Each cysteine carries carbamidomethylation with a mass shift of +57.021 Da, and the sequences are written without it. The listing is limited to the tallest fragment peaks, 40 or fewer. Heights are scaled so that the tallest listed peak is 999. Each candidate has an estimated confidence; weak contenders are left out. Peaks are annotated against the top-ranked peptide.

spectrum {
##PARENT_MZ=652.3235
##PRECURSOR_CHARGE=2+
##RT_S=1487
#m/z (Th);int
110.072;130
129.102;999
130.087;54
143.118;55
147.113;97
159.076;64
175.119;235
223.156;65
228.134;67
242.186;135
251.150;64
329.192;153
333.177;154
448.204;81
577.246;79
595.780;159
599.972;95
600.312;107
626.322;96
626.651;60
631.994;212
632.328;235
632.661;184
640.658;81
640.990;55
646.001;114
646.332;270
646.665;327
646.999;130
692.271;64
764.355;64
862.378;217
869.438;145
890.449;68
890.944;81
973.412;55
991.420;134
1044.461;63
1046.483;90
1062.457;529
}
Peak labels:
147.113 → y1+
333.177 → y3+
448.204 → y4+
577.246 → y5+
692.271 → y6+
862.378 → y8+
991.420 → y9+
1062.457 → y10+
595.780 → y11++
242.186 → b2+
129.102 → y1-H2O+
130.087 → y1-NH3+
973.412 → y9-H2O+
Proposed sequence: LKAEGLDEDGEK - 99%
PTMs: none | Elemental formula: C54H90N14O23 | From protein: LDL receptor related protein associated protein 1 (LRPAP1, F7C9H8) | Taxon: Equus caballus | Observed mass: 1302.632 Da | Residues the ladder does not order: G5-L6, G10-E11

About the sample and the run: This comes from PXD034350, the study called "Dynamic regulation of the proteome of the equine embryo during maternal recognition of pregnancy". The sample under study is from Equus caballus. Sample conditions: material: embryo (conceptus). The proteins were cleaved with trypsin. Instrument = Q Exactive HF; fragmentation = HCD.